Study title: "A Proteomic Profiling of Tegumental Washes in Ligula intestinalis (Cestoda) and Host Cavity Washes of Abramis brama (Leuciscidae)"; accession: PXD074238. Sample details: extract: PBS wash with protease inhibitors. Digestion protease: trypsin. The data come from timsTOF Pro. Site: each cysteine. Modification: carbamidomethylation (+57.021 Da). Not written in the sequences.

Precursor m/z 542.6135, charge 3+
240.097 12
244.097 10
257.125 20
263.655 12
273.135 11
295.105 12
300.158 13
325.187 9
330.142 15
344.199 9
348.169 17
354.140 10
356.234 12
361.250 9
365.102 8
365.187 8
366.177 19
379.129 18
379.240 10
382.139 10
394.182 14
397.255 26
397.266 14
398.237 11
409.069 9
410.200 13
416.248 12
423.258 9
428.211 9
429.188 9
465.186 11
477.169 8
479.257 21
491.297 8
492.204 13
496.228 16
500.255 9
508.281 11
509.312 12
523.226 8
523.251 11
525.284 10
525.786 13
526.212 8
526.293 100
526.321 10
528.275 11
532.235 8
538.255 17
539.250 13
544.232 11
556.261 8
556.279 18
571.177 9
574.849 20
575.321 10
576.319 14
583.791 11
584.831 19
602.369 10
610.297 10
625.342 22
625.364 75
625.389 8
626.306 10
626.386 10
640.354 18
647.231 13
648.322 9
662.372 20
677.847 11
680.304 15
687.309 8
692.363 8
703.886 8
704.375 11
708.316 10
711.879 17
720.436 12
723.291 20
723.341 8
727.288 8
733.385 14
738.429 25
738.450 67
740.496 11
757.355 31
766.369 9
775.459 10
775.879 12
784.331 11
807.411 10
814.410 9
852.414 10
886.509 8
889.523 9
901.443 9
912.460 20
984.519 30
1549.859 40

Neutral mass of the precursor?
By the relation M = (m/z − 1.00728) × 3, M is 1624.819 Da.

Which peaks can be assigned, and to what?
397.26 [y3], 526.29 [y4], 263.66 [y4²⁺], 625.36 [y5], 738.45 [y6], 984.52 [y8], 528.28 [y9²⁺], 584.83 [y10²⁺], 330.14 [b3], 757.36 [b7], 508.28 [y4-H2O], 720.44 [y6-H2O], 576.32 [y10-NH3²⁺], 703.89 [y12-H2O²⁺], 704.38 [y12-NH3²⁺], 344.20 [internal-MLV], 348.17 [internal-VEH-H2O], 366.18 [internal-VEH], 428.21 [internal-QLAD]

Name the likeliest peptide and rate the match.
- SNQQLADMLVEHLK | confident

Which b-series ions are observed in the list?
b3 and b7.

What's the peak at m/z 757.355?
The peak at m/z 757.355 is the ion b7, which here means the first 7 residues (SNQQLAD), charge 1+.

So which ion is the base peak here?
It is y4 at m/z 526.293: the last 4 residues (EHLK), charge 1+.